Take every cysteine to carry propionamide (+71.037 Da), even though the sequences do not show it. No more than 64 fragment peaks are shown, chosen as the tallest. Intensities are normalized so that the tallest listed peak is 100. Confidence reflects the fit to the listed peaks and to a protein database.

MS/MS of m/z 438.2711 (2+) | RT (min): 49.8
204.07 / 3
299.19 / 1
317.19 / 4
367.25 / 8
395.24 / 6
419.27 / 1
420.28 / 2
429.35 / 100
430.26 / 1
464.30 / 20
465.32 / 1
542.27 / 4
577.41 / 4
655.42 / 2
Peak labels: y2 +GK 204.07, y3 +L 317.19, y4 +F 464.30, y5 +I 577.41, b4-NH3 395.24, b5-NH3 542.27, b6-NH3 655.42, parent-H2O 2+ 429.35, y4 iso1 465.32
Best match: QGLIFLGK
Chance of being right: 0.99
Modifications: none | Molecular formula: C42H70N10O10 | Intensity explained: 92% | Bond coverage: 4 of 7 | Neutral mass: 874.528 Da

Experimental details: Recorded for this sample: run type: fraction series; organism: Methanosaeta and Candidatus Velamenicoccus archaeovorus (enrichment culture); material: cells; medium: methanogenic medium with limonene as carbon source; extract: 10 000 S pellet (10kS cells); fraction: gel slice 02. Protease used: trypsin. Instrument: LTQ Orbitrap Velos (fragmentation by CID). MS2 resolution: low (0.5 m/z tolerance).